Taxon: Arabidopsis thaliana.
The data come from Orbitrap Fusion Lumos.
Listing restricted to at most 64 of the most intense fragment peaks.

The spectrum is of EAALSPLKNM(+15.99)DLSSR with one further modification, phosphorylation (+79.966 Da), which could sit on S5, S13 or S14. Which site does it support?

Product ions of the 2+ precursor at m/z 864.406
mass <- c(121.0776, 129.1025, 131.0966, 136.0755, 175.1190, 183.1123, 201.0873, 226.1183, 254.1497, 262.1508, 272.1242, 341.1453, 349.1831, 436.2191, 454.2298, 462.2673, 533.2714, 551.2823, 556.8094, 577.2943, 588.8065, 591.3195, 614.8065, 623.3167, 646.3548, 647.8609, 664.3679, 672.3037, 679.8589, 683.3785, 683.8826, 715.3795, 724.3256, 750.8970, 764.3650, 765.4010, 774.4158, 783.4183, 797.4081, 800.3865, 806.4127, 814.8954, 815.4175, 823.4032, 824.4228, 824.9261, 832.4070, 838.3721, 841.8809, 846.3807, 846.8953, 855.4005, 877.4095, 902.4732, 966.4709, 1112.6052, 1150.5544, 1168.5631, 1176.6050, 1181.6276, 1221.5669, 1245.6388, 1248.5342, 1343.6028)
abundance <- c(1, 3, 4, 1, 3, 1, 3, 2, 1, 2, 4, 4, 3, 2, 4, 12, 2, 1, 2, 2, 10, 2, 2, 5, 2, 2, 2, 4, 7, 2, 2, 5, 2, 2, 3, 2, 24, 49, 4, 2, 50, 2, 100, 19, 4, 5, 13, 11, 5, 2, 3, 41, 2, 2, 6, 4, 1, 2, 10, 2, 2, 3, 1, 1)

The location is S5: EAALS(+79.97)PLKNM(+15.99)DLSSR. When tested against y4 at 462.2673, y10(2+) at 588.8065 and y7 at 838.3721, the placement at S5 holds and the placement at S13 does not. Fits S5, not S14: y4 at 462.2673, y10(2+) at 588.8065 and y7 at 838.3721.

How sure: secure, 99%
Assigned peaks: 175.12: y1 | 262.15: y2 | 349.18: y3 | 462.27: y4 | 577.29: y5 | 724.33: y6 | 838.37: y7 | 966.47: y8 | 1176.61: y10 | 588.81: y10(2+) | 1343.60: y11 | 672.30: y11(2+) | 764.37: y13(2+) | 201.09: b2 | 272.12: b3 | 902.47: y8-64 | 1112.61: y10-64 | 556.81: y10-64(2+) | 623.32: y11-98(2+) | 679.86: y12-98(2+) | 715.38: y13-98(2+) | 750.90: y14-98(2+) | 454.23: b5-98 | 551.28: b6-98 | 664.37: b7-98 | 1168.56: b11-98 | 1248.53: b11-18 | 815.42: precursor-98(2+) | 832.41: precursor-64(2+) | 855.40: precursor-18(2+)